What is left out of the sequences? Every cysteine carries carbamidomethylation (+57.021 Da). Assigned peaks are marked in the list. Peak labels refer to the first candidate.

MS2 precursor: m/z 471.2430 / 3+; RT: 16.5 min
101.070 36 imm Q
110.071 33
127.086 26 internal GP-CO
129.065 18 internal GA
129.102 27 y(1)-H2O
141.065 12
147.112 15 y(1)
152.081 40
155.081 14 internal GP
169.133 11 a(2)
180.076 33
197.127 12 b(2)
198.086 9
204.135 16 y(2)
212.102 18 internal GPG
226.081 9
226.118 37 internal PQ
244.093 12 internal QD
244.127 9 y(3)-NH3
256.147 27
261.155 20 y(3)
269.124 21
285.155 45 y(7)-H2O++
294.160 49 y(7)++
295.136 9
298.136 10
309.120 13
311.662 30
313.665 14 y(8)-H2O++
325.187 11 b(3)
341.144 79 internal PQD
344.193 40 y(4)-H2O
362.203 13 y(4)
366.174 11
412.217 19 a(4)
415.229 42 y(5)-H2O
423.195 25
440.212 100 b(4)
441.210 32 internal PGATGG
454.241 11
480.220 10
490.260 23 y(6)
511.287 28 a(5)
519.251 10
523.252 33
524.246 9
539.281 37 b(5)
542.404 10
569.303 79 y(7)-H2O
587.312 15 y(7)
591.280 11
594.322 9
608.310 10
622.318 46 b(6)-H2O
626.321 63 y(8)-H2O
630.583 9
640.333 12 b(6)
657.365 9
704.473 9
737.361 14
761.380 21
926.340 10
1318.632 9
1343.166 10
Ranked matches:
* VPQDVTQGPGATGGK, probability 98%
PTMs: none
Elemental formula: C59H98N18O22
Calculated mass: 1410.7103 Da
Precursor error: -2.2 ppm
Intensity explained: 68%
Bond coverage: 11 of 14
Stretches of unproven order: V1-P2, Q7-G8, G10-A11

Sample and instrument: Recorded for this sample: run type: standard. Fragmented using HCD. The peptides are synthetic standards.